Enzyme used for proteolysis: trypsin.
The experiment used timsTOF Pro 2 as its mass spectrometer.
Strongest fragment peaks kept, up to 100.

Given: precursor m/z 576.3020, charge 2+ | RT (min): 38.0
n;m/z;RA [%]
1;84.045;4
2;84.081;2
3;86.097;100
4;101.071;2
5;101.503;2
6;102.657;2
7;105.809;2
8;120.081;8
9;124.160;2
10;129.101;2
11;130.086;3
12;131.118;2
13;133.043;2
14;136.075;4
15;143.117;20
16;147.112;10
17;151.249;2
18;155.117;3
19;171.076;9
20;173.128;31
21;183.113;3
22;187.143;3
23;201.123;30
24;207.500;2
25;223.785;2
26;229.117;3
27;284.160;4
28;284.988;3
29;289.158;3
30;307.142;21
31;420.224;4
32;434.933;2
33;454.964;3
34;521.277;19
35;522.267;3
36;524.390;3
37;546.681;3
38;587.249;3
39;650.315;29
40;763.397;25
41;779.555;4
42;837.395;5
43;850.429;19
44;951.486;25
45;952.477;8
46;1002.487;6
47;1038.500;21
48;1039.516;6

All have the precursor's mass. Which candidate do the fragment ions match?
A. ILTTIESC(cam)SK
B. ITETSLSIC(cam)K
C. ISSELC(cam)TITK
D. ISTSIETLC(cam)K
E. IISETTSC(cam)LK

Result: D, ISTSIETLC(cam)K. b and y ions matched: 2 for A, 4 for B, 4 for C, 10 for D and 3 for E.

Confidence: 99%
Ions assigned: Imm-L/I 86.097, a2 173.128, b2 201.123, y5 650.315, y8 951.486, y6 763.397, y9 1038.500, y2 307.142, y7 850.429, y4 521.277, y1 147.112, y3 420.224, Imm-E-H2O 84.045, b3-H2O 284.160, b2-H2O 183.113, y1-NH3 130.086, y1-H2O 129.101, Imm-C(cam) 133.043, Imm-K-NH3 84.081